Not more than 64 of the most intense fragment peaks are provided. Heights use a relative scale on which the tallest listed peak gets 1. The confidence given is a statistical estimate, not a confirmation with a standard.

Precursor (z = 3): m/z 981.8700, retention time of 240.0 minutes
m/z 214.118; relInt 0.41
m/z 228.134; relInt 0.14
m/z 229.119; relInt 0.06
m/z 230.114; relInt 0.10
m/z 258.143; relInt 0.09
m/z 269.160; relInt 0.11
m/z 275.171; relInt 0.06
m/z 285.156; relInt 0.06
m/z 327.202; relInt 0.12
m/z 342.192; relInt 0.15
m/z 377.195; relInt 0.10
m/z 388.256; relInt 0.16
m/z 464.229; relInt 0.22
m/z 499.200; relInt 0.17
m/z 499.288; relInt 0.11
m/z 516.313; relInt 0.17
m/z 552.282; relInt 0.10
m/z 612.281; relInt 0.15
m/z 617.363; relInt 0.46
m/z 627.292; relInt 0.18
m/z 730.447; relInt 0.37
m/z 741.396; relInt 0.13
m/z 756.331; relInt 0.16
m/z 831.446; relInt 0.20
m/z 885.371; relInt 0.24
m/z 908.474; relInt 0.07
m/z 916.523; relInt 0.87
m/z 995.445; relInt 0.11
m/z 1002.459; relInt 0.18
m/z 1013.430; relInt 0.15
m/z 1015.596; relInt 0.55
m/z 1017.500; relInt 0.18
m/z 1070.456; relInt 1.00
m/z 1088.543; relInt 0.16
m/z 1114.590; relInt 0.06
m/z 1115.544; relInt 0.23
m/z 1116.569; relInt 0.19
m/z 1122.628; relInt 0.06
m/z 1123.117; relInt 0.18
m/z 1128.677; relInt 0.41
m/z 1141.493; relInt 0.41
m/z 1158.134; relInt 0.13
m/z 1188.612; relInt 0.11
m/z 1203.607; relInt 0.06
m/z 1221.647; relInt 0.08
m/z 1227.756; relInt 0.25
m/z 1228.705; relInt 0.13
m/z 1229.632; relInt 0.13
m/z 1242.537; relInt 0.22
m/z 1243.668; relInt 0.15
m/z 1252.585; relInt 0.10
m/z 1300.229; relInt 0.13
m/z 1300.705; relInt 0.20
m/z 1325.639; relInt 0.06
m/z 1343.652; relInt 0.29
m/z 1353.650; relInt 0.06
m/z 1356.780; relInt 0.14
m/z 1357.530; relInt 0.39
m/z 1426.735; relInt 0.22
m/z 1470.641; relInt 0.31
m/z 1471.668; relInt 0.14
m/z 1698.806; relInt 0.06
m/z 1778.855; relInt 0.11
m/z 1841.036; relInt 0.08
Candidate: AAAMNGLAGPLHGLANQEVLVWLTQLQK [99%]
Formula: C132H215N37O37S
Error: +2.8 ppm
Explained intensity: 38%
Bonds covered: 14 of 27
Taxon: Homo sapiens
Peaks accounted for:
y2	275.171
y3	388.256
y4	516.313
y5	617.363
y6	730.447
y7	916.523
y8	1015.596
y9	1128.677
y10	1227.756
y11	1356.780
y20^2+	1122.628
y21^2+	1158.134
y24^2+	1300.229
b3	214.118
y2-NH3	258.143
y4-NH3	499.288
b6-NH3	499.200
b7-NH3	612.281
int. NGL	285.156

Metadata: The material is from Homo sapiens. The sample: strain: OVISE; material: cultured cells; genotype: ARID1A mutant with tet-inducible wild-type ARID1A; treatment: doxycycline (ARID1A induction); dose: 1 µg/ml; time: 96 h; medium: RPMI 1640 with 10% fetal calf serum. Fragmentation technique: HCD.